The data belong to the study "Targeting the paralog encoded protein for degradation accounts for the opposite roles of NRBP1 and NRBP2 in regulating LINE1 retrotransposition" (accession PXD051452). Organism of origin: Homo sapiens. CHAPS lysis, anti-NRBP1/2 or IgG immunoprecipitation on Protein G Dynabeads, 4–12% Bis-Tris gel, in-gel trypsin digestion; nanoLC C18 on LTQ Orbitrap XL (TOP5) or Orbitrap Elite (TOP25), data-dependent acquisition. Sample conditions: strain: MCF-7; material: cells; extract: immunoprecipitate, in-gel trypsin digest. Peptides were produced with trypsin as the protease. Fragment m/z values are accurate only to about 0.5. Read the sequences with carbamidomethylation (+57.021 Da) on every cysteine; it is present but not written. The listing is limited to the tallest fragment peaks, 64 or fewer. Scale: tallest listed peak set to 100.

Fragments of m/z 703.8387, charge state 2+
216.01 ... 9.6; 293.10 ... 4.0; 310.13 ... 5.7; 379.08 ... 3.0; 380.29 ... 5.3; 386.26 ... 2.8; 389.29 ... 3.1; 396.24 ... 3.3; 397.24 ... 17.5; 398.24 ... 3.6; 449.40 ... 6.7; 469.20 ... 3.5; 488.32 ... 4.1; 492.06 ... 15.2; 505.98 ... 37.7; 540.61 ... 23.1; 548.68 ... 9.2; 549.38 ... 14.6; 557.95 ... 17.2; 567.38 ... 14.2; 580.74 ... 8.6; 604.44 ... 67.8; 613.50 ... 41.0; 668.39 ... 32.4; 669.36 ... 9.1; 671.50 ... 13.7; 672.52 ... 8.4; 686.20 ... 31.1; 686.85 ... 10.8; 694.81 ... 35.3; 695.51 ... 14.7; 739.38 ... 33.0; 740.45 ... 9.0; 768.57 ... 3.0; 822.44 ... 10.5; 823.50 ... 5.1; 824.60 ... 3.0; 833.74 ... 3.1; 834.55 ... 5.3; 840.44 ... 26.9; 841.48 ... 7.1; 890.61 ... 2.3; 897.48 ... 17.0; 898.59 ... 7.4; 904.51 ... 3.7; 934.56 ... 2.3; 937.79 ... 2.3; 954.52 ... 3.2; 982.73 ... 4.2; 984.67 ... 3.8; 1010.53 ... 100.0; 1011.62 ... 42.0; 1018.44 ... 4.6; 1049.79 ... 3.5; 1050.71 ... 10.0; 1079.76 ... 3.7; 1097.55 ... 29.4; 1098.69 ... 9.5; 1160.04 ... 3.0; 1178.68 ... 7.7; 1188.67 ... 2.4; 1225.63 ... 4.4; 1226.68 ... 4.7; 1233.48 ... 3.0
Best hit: [Delta:H(2)C(2)]-AYQHGGVTGLSQY (0.65)
Observed mass: 1405.663 Da
Assigned peaks: y2-NH3 = 293.10 | y2 = 310.13 | b3 = 389.29 | y3 = 397.24 | y3 iso1 = 398.24 | b10++ = 505.98 | b11++ or y5-H2O = 549.38 | y5 = 567.38 | b12++ = 613.50 | y6 = 668.39 | y6 iso1 = 669.36 | precursor-H2O++ = 694.81 | b7 = 739.38 | b7 iso1 = 740.45 | b8-H2O = 822.44 | b8 = 840.44 | b8 iso1 = 841.48 | b9 = 897.48 | b9 iso1 = 898.59 | b10 = 1010.53 | b10 iso1 = 1011.62 | b11 = 1097.55 | b11 iso1 = 1098.69 | b12 = 1225.63